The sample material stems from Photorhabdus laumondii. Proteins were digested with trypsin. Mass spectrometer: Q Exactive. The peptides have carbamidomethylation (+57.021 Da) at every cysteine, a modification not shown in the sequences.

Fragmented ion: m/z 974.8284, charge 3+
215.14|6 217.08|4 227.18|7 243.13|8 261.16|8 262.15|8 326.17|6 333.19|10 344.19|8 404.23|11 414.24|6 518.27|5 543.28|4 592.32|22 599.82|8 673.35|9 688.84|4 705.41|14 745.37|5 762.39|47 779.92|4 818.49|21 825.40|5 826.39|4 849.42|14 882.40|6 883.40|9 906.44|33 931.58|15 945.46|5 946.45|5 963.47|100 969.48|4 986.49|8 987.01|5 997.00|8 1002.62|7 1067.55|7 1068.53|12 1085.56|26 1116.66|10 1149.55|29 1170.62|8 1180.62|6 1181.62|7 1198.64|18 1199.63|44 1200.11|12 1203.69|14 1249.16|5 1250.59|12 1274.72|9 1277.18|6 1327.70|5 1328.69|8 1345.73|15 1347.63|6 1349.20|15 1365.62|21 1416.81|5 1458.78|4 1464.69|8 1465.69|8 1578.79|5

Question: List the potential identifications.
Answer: LETLNTEQGVLFLVDTWGGSPFNAASR
Probability correct: 0.99
Other candidates: n/a

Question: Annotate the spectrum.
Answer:
215.14 → a2+
217.08 → int(DT)
243.13 → b2+
261.16 → int(LF)
262.15 → y2+
326.17 → b3-H2O+
333.19 → y3+
344.19 → b3+
404.23 → y4+
518.27 → y5+
745.37 → y7-NH3+
762.39 → y7+
849.42 → y8+
906.44 → y9+
945.46 → y10-H2O+
946.45 → y10-NH3+
963.47 → y10+
1067.55 → b10-H2O+
1068.53 → b10-NH3+
1085.56 → b10+
1149.55 → y11+
1180.62 → b11-H2O+
1181.62 → b11-NH3+
1198.64 → b11+
1250.59 → y12+
1327.70 → b12-H2O+
1328.69 → b12-H2O+ M+1
1365.62 → y13+
1458.78 → b13+
1464.69 → y14+
1465.69 → y14+ M+1

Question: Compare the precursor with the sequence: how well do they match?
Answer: The m/z calculates to 974.8259, so the error is +2.5 ppm.

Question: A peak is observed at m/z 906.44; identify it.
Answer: The identity of the m/z 906.44 peak is y9+: the last 9 residues (GSPFNAASR), charge 1+.